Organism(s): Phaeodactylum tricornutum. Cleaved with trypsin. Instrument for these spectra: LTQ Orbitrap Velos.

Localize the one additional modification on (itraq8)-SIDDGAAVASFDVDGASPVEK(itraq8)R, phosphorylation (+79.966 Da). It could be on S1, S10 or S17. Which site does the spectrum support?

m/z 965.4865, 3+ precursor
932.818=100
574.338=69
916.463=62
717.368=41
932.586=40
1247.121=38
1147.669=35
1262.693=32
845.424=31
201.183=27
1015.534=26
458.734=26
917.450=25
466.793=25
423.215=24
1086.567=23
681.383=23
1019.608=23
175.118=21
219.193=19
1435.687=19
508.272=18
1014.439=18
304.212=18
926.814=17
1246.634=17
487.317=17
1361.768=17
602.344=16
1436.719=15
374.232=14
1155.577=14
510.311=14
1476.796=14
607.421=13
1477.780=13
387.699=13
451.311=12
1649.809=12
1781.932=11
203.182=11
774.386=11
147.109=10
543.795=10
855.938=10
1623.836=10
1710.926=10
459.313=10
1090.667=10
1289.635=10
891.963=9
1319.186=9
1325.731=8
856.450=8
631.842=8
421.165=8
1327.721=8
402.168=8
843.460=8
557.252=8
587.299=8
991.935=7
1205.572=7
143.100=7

Agreement with b7 at 1014.439, y20²⁺ at 1155.577 and y14 at 1781.932 is found for S1 but not for S10. Checked against y8²⁺ at 574.338, y8 at 1147.669 and y9 at 1262.693: S1 fits, no fit for S17. The peptide is (itraq8)-S(ph)IDDGAAVASFDVDGASPVEK(itraq8)R; the site is S1.

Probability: 99%
What each peak is: y1 (175.118) | y2 (607.421) | y2²⁺ (304.212) | y5 (932.586) | y5²⁺ (466.793) | y6 (1019.608) | y6²⁺ (510.311) | y7 (1090.667) | y8 (1147.669) | y8²⁺ (574.338) | y9 (1262.693) | y9²⁺ (631.842) | y10 (1361.768) | y10²⁺ (681.383) | y11 (1476.796) | y12 (1623.836) | y13²⁺ (855.938) | y14 (1781.932) | y20²⁺ (1155.577) | b7 (1014.439) | b2-H3PO4 (487.317) | b3-H3PO4 (602.344) | b4-H3PO4 (717.368) | b5-H3PO4 (774.386) | b6-H3PO4 (845.424) | b7-H3PO4 (916.463) | b8-H3PO4 (1015.534) | b9-H3PO4 (1086.567) | b12-H3PO4 (1435.687) | b14-H3PO4 (1649.809) | prec-H3PO4³⁺ (932.818)